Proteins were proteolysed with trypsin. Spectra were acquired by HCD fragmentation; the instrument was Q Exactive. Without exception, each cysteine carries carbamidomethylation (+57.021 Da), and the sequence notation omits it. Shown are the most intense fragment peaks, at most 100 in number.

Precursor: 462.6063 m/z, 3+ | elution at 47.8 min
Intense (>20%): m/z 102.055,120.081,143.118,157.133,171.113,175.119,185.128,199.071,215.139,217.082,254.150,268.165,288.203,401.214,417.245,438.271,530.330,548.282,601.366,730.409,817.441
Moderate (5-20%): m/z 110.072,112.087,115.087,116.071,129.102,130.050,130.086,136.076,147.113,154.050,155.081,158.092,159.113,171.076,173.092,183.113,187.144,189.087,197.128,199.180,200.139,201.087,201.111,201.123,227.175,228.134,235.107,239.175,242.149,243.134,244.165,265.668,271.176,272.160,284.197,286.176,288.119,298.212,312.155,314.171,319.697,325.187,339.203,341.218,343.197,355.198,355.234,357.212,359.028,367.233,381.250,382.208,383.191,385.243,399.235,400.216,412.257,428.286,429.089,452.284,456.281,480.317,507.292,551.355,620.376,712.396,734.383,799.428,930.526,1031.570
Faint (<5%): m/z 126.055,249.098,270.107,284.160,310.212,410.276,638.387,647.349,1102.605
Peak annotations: {"102.055": "imm. E", "112.087": "imm. R-NH3", "143.118": "internal AV-CO", "155.081": "internal AT-H2O", "157.133": "a2+", "158.092": "y1-NH3+", "171.113": "internal AV", "173.092": "internal AT", "175.119": "y1+", "183.113": "internal LS-H2O", "185.128": "b2+", "187.144": "internal TL-CO", "189.087": "internal SE-CO", "197.128": "internal TL-H2O", "199.071": "internal SE-H2O", "201.087": "internal EA", "201.123": "internal LS", "215.139": "internal TL", "217.082": "internal SE", "242.149": "internal AVA", "243.134": "internal LE", "254.150": "internal VAT-H2O", "265.668": "y4++", "268.165": "internal ATL-H2O", "270.107": "internal SEA-H2O", "271.176": "y2-NH3+", "272.160": "internal VAT", "284.197": "b3+", "286.176": "internal ATL", "288.119": "internal SEA", "288.203": "y2+", "314.171": "internal EAL", "343.197": "internal AVAT", "355.234": "b4+", "385.243": "internal VATL", "399.235": "y3-H2O+", "400.216": "y3-NH3+", "417.245": "y3+", "428.286": "a5+", "438.271": "b5-H2O+", "456.281": "b5+", "530.330": "y4+", "551.355": "b6-H2O+", "601.366": "y5+", "638.387": "b7-H2O+", "712.396": "y6-H2O+", "730.409": "y6+", "799.428": "y7-H2O+", "817.441": "y7+", "930.526": "y8+", "1031.570": "y9+", "1102.605": "y10+"}
Possible identities:
1. LAVATLSEALELR (very high)
Mods: none | Explained intensity: 72% | Bond coverage: 11 of 12 | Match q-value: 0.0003 | Protein match: Alanine racemase (SAMN05660923_01007, A0A1H2V3N4) | Residues: 64-76 | Precursor neutral mass: 1384.797 Da | Stretches of unproven order: L1-A2